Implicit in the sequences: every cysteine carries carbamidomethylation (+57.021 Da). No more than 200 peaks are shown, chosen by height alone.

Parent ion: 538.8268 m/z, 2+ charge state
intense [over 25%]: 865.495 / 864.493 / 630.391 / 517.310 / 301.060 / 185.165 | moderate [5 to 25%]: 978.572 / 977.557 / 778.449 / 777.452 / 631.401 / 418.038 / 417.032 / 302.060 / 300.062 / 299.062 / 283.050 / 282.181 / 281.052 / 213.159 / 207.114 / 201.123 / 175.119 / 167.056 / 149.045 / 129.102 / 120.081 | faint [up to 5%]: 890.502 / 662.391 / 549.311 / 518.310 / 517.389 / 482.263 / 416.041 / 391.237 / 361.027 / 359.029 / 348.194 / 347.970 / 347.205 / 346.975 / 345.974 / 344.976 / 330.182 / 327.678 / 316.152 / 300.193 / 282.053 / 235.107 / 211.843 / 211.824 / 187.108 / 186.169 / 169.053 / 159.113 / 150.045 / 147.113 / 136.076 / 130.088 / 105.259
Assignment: VLSFLGLATR
Certainty: near certain, 99%
Calculated mass: 1075.6390 Da
Error: +0.1 ppm
Organism: Clostridioides difficile
Observed mass: 1075.639 Da
Marked peaks:
y(1) 175.119
y(3) 347.205
y(5) 517.310
y(6) 630.391
y(7) 777.452
y(8) 864.493
b(2) 213.159
b(3) 300.193
y(3)-NH3 330.182
b(3)-H2O 282.181
a(2) 185.165
int. LS 201.123
int. SF-CO 207.114
int. SF 235.107
int. LSF 348.194
immonium F 120.081
a(2) isotope 186.169
y(5) isotope 518.310
y(6) isotope 631.401
y(7) isotope 778.449
y(8) isotope 865.495

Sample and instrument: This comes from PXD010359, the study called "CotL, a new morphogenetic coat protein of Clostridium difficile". Material from Clostridioides difficile 630 was analysed. Proteins were proteolysed with trypsin. Fragment spectra were generated by HCD and measured on Q Exactive HF.